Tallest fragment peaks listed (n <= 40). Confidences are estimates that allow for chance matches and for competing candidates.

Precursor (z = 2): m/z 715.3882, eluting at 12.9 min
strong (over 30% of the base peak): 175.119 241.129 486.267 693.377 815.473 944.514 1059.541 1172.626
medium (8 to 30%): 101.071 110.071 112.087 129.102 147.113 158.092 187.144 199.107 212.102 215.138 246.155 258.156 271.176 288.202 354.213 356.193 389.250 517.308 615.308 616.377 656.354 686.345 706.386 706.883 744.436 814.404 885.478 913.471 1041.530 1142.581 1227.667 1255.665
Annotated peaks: 101.071 (Imm-Q), 112.087 (Imm-R-17), 158.092 (y1-17), 175.119 (y1), 187.144 (TI-28 internal), 215.138 (TI internal), 241.129 (b2-17), 258.156 (b2), 271.176 (y2-17), 288.202 (y2), 354.213 (b3-17), 356.193 (QVQ internal), 389.250 (y3), 486.267 (b4), 517.308 (y4), 615.308 (b5), 616.377 (y5), 656.354 (y11-17(2+)), 686.345 (b6), 706.386 (prec-18(2+)), 706.883 (prec-17(2+)), 744.436 (y6), 814.404 (b7), 815.473 (y7), 885.478 (a8), 913.471 (b8), 944.514 (y8), 1041.530 (b9), 1059.541 (y9), 1142.581 (b10), 1172.626 (y10), 1227.667 (a11), 1255.665 (b11)
Proposed sequence: TRIDEAQVQTIR (confidence 90%)
Modified residues: none
Molecular formula: C59H104N20O21
Calculated mass: 1428.7685 Da
Mass error: -4.6 ppm
Share of listed intensity explained: 84%
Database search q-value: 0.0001
Protein match: 6-phosphofructokinase (COPRO5265_0668, B5Y8B9)
Taxon: Coprothermobacter proteolyticus
Observed mass: 1428.762 Da
Residues whose order the peaks leave open: T1-R2

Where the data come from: Peptides were produced with trypsin as the protease. Run on Q Exactive, fragmented with HCD.